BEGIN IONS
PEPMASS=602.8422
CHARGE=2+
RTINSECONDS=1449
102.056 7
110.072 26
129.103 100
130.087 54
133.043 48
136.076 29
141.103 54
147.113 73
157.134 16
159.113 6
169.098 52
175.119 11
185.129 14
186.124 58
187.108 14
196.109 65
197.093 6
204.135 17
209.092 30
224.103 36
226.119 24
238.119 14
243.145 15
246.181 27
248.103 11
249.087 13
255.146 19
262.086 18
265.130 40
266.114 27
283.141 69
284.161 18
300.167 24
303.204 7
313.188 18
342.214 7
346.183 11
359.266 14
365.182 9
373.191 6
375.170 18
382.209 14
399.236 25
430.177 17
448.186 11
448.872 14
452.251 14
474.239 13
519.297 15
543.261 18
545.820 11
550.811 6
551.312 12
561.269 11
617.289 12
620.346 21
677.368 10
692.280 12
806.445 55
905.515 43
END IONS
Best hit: NK[Carbamidomethyl]VSVTC[Carbamidomethyl]LVK
ID confidence: favoured, 65%
Not ruled out: [Carbamidomethyl]-NKVSVTC[Carbamidomethyl]LVK - outside chance, 20%
Measured neutral mass: 1203.670 Da
Fragment ions for the leading candidate: [(129.103, "y1-H2O"), (130.087, "y1-NH3"), (133.043, "C(cam) immonium"), (147.113, "y1"), (246.181, "y2"), (283.141, "b2-NH3"), (300.167, "b2"), (359.266, "y3"), (373.191, "int C[Carbamidomethyl]LV"), (375.170, "int TC[Carbamidomethyl]L"), (382.209, "b3-NH3"), (399.236, "b3"), (448.186, "int SVTC[Carbamidomethyl]"), (474.239, "int VTC[Carbamidomethyl]L"), (519.297, "y4"), (545.820, "y9²⁺"), (620.346, "y5"), (806.445, "y7"), (905.515, "y8")]

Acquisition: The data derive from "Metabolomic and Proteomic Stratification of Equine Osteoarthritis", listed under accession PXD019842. The sample was sourced from Equus caballus. Recorded for this sample: material: synovial fluid; extract: native (no depletion). Proteolysis was carried out with trypsin. Recorded on Q Exactive.